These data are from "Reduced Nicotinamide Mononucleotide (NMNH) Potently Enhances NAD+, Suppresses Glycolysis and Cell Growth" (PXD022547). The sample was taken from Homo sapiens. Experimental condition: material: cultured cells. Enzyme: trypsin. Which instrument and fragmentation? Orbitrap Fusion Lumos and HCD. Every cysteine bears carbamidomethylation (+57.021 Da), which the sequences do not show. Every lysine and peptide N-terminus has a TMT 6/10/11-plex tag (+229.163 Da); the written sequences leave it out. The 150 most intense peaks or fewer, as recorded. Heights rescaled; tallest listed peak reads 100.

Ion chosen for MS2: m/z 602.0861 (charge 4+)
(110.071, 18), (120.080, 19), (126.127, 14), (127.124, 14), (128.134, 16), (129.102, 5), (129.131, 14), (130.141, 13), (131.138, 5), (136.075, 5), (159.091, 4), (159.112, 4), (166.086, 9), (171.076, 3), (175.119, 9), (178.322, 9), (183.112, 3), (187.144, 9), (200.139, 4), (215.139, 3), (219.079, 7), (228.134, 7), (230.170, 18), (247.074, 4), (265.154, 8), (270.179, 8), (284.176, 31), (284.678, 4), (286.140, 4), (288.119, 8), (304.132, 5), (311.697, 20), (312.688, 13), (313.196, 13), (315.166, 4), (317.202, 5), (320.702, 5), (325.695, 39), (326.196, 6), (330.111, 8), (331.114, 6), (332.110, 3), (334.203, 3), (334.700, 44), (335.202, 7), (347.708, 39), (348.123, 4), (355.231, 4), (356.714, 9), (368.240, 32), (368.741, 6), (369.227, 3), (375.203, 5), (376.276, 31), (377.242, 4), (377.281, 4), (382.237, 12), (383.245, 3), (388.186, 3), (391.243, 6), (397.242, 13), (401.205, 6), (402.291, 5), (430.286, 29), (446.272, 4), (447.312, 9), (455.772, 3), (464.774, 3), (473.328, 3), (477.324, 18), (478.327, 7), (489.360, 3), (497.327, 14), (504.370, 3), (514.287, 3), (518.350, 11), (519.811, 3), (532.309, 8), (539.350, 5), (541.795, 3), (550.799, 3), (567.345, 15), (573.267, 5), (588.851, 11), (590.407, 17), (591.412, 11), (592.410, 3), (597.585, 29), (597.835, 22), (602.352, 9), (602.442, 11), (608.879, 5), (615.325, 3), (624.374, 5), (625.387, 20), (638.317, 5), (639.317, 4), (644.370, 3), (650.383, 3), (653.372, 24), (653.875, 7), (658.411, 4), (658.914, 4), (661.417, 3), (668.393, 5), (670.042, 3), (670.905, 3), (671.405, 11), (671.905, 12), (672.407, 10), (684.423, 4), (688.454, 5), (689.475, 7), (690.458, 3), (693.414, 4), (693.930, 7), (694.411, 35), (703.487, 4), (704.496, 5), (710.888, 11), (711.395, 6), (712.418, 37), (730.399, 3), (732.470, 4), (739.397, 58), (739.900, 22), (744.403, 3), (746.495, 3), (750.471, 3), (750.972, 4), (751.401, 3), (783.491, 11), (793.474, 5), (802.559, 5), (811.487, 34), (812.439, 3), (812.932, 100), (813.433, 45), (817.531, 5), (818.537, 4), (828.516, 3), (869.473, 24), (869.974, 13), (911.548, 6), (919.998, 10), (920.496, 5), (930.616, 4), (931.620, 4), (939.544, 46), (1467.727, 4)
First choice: unidentified